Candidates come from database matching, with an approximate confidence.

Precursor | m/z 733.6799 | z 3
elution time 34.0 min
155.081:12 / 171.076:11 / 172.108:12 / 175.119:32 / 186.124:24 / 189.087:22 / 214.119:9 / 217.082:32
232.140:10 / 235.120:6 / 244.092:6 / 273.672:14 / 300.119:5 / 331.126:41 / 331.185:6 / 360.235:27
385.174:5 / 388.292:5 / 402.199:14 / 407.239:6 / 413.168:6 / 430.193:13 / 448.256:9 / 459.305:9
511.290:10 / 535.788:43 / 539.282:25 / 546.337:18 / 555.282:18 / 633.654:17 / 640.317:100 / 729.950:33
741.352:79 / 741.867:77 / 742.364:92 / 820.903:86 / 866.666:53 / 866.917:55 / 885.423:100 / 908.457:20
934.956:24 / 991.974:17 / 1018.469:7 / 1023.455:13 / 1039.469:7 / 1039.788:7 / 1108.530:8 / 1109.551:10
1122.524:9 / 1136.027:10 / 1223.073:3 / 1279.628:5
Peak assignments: 175.119 is y1 +R | 407.239 is y7^2+ | 535.788 is y10^2+ +GAE | 741.867 is y14^2+ | 820.903 is y16^2+ +GT | 885.423 is y17^2+ +E | 934.956 is y18^2+ +V | 991.974 is y19^2+ +N | 217.082 is b2 +SE | 331.126 is b3 +N | 430.193 is b4 +V | 413.168 is b4-NH3 | 189.087 is a2 | 402.199 is a4 | 244.092 is int(DGA) | 385.174 is int(EGTP) | 742.364 is y14^2+ iso1
Peptide: SENVEGTPAEDGAEPGSLRQR
Conf.: highly likely, 90%
Modifications: none; Elemental formula: C88H143N29O37; Precursor error: -1.0 ppm; Explained intensity: 48%; Cleavages seen: 8 of 20; Protein: DNA topoisomerase 2-alpha (Top2a, Q01320); Protein positions: 1239-1259; Protein's organism: Mus musculus; Observed mass: 2198.018 Da; Residues whose order the peaks leave open: S1-E2, G6-T7, P8-D11, G12-E14, P15-Q20

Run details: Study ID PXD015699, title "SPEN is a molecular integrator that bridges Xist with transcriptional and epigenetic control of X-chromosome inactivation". This sample is of Mus musculus origin. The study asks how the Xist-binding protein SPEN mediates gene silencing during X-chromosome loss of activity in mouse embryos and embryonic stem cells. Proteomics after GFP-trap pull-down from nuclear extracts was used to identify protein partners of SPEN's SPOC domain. The sample: material: nuclear extract; extract: GFP-trap immunoprecipitate. Proteins were proteolysed with trypsin. Acquisition: HCD on Q Exactive HF-X.